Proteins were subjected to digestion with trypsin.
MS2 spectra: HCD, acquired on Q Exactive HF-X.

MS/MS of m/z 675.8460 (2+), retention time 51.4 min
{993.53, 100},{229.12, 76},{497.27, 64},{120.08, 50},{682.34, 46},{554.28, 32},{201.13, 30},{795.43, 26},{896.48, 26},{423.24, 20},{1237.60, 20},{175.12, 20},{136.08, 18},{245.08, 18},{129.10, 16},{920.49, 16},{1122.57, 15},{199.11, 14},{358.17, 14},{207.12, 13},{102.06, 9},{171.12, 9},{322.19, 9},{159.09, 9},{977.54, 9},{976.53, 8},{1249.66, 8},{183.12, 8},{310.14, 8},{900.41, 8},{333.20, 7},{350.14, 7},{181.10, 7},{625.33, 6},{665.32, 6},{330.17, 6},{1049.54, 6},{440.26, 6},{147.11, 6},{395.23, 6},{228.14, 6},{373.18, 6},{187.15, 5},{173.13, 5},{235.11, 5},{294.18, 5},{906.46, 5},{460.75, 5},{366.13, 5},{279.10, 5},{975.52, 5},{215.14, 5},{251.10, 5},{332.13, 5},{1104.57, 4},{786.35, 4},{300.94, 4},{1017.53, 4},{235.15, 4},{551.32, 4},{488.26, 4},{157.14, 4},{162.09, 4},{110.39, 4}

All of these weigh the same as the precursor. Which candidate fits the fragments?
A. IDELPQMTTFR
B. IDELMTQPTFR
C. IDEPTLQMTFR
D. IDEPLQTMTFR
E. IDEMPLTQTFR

C
Tally of matched b and y ions: 9 for A, 9 for B, 13 for C, 11 for D and 9 for E.

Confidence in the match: near certain
Marked peaks:
- y8, 993.53
- b2, 229.12
- y8++, 497.27
- imm F, 120.08
- y5, 682.34
- y4, 554.28
- a2, 201.13
- y6, 795.43
- y7, 896.48
- y3, 423.24
- y10, 1237.60
- y1, 175.12
- int(DE), 245.08
- y9, 1122.57
- int(PT), 199.11
- b3, 358.17
- imm E, 102.06
- int(PT-CO), 171.12
- y2, 322.19
- int(PT-H2O), 181.10
- y5-NH3, 665.32
- a3, 330.17
- int(PTLQ), 440.26
- int(TL-CO), 187.15
- y8-H2O, 975.52
- int(TL), 215.14
- y9-H2O, 1104.57
- y8-H2O++, 488.26